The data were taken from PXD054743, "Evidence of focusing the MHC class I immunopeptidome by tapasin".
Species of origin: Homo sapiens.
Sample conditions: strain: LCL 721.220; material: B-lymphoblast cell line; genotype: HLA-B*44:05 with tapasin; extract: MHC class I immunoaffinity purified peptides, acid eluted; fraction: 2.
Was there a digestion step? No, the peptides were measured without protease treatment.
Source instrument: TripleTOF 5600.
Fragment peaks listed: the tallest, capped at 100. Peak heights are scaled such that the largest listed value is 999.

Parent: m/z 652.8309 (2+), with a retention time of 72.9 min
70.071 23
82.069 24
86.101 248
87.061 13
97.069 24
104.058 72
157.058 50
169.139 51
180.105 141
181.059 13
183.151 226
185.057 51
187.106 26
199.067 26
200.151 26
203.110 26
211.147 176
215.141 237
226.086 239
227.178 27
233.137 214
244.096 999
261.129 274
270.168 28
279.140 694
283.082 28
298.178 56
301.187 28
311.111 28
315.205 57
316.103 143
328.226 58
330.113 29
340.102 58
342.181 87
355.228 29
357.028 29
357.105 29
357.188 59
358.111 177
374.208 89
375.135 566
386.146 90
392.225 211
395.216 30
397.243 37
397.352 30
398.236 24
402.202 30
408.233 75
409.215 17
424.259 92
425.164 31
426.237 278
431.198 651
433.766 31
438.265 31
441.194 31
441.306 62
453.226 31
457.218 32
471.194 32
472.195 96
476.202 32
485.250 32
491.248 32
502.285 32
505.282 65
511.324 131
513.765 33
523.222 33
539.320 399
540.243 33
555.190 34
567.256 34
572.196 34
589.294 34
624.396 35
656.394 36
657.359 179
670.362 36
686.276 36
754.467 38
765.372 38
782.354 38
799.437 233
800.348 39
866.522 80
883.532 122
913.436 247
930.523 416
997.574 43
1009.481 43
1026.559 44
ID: NEMPISQLLM[Oxidation]I [0.98]
Precursor error: -3.3 ppm | Intensity explained: 50% | Species: Homo sapiens | Observed mass: 1303.647 Da | Stretches of unproven order: N1-E2, I5-Q7, M10-I11
What each peak is:
* 215.141 = y2-CH4SO+
* 226.086 = b2-H2O+
* 244.096 = b2+
* 261.129 = y2-H2O+
* 279.140 = y2+
* 298.178 = int PIS
* 328.226 = y3-CH4SO+
* 358.111 = b3-NH3+
* 375.135 = b3+
* 392.225 = y3+
* 426.237 = int PISQ
* 472.195 = b4+
* 539.320 = int PISQL
* 567.256 = b5-H2O+
* 782.354 = b7-H2O+
* 800.348 = b7+
* 913.436 = b8+
* 930.523 = y8+